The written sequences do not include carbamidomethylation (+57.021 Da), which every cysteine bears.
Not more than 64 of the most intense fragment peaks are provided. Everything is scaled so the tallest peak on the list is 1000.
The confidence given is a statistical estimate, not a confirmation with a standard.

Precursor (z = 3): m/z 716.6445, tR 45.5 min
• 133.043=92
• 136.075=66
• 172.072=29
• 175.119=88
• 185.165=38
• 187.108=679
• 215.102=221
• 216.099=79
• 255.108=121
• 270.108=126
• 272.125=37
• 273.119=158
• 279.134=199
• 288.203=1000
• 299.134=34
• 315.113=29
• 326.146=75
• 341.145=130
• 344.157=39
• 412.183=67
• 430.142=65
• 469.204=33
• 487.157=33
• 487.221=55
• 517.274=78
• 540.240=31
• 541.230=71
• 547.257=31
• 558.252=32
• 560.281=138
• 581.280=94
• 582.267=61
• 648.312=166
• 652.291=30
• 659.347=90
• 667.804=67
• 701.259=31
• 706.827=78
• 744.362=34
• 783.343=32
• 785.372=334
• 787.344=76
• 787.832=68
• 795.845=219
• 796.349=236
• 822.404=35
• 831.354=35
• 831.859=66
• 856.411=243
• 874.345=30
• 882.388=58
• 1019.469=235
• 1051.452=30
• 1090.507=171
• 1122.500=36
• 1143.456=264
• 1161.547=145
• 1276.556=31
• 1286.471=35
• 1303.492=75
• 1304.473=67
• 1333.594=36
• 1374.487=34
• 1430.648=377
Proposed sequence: DVGNTACPGDAAYAHMNDIR (0.99)
PTMs: only the fixed ones
Elemental formula: C87H134N28O32S2
Precursor error: -2.0 ppm
Matched intensity: 78%
Cleavages seen: 16 of 19
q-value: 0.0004
Precursor neutral mass: 2146.912 Da
Peak assignments: imm. C(cam) at 133.043, imm. Y at 136.075, int(GN) at 172.072, y1 at 175.119, a2 at 187.108, b2 at 215.102, int(NT) at 216.099, int(GNT-H2O) at 255.108, int(PGD) at 270.108, b3 at 272.125, int(GNT) at 273.119, y2 at 288.203, int(CPG) at 315.113, int(PGDA) at 341.145, int(GNTA) at 344.157, int(PGDAA) at 412.183, int(CPGD) at 430.142, b5-H2O at 469.204, b5 at 487.221, y4 at 517.274, b6-H2O at 540.240, b6-NH3 at 541.230, b6 at 558.252, y10 2+ at 581.280, y5 at 648.312, b7-NH3 at 701.259, y13-H2O 2+ at 706.827, y6 at 785.372, y14 2+ at 795.845, y14 2+ isotope at 796.349, y15 2+ at 831.354, y15 2+ isotope at 831.859, y7 at 856.411, y8 at 1019.469, y9 at 1090.507, y10 at 1161.547, y11 at 1276.556, y12 at 1333.594, y13 at 1430.648

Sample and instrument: The proteins had been digested by trypsin. MS2 spectra: HCD, acquired on Q Exactive.